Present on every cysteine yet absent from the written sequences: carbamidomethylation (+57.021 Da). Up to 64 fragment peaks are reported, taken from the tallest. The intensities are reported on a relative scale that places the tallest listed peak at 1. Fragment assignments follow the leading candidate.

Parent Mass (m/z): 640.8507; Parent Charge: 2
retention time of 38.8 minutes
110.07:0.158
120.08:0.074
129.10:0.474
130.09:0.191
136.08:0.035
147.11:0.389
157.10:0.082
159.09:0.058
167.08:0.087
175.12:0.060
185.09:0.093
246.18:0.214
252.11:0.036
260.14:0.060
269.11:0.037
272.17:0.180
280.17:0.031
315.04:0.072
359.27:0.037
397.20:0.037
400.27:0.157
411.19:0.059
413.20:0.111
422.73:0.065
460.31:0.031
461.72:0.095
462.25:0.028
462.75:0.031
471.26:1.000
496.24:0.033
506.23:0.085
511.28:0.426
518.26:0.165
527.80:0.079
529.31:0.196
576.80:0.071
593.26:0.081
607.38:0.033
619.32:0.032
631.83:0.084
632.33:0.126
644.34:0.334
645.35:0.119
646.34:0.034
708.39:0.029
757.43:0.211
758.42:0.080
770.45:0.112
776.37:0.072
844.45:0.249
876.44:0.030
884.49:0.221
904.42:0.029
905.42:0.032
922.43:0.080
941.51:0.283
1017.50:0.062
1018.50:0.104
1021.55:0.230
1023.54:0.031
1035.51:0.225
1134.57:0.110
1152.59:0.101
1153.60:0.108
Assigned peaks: y1-H2O+ 129.10; y8++ 511.28; y1+ 147.11; y8+ 1021.55; b8+ 1035.51; y7+ 884.49; y2+ 246.18; y1-NH3+ 130.09; b8++ 518.26; imm H 110.07; p-NH3++ 632.33; y6+ 770.45; b9+ 1134.57; y9+ isotope 1153.60; y9+ 1152.59; b7++ 461.72; b7+ 922.43; imm F 120.08; y9++ 576.80; b8-H2O+ 1017.50; b2+ 260.14; b6++ 411.19; int(MH) 269.11; y3+ 359.27; b3+ 397.20; int(HN) 252.11; imm Y 136.08; y5+ 607.38; b7-H2O+ isotope 905.42; y4+ 460.31; b7-H2O+ 904.42
Peptide: KMHNYFTLVK
Confidence: 90%
PTMs: none
Theoretical neutral mass: 1279.6747 Da
Intensity explained: 49%
Bonds covered: 9 of 9
Protein match: Ethanolamine kinase 2 (ETNK2, Q9NVF9)
Organism: Homo sapiens
Measured neutral mass: 1279.687 Da

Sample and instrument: The sample comes from Homo sapiens. Ions fragmented via HCD.